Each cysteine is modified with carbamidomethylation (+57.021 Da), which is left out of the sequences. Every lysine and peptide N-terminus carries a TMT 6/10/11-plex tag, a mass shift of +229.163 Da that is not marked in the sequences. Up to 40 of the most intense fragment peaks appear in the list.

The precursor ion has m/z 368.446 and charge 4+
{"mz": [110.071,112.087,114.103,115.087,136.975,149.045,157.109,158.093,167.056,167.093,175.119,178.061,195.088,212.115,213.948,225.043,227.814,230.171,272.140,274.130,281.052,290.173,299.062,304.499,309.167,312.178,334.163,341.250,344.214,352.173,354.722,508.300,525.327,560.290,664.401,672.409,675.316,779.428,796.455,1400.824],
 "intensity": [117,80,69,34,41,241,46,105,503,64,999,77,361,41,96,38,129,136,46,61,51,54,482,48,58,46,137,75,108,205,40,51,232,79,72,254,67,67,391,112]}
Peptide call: NTDDDRPPRR
Chance of being right: 0.99
Elemental formula: C56[13C]4H100N21[15N]O21; Calculated mass: 1469.7538 Da; Share of listed intensity explained: 44%; Bonds covered: 6 of 9; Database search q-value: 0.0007; Protein: Eukaryotic translation initiation factor 3 subunit A (EIF3A, Q14152); Position in protein: 991-1000; Precursor neutral mass: 1469.755 Da; Order taken from the database: T2-D3, P7-R9
Ions assigned: immonium R-NH3 (112.087), y1-H2O (157.109), y1-NH3 (158.093), y1 (175.119), y5³⁺ (227.814), cleaved tag (230.171), y7³⁺ (304.499), b1 (344.214), y4-NH3 (508.300), y4 (525.327), b3 (560.290), y5-NH3 (664.401), b4 (675.316), y6-NH3 (779.428), y6 (796.455)

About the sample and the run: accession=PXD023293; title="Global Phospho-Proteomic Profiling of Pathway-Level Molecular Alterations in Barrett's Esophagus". The sample was taken from Homo sapiens. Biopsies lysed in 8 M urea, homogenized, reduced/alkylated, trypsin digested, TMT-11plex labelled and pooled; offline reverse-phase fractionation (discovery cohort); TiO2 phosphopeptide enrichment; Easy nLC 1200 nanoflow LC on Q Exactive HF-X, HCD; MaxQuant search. The sample: material: esophageal biopsy; multiplexed: Barrett's esophagus, paired adjacent normal and non-Barrett's control biopsies. Proteins were subjected to digestion with trypsin. Instrument = Q Exactive HF-X. These are deconvoluted peaks, so an ion of higher charge, the precursor included, can appear at its 1+ m/z.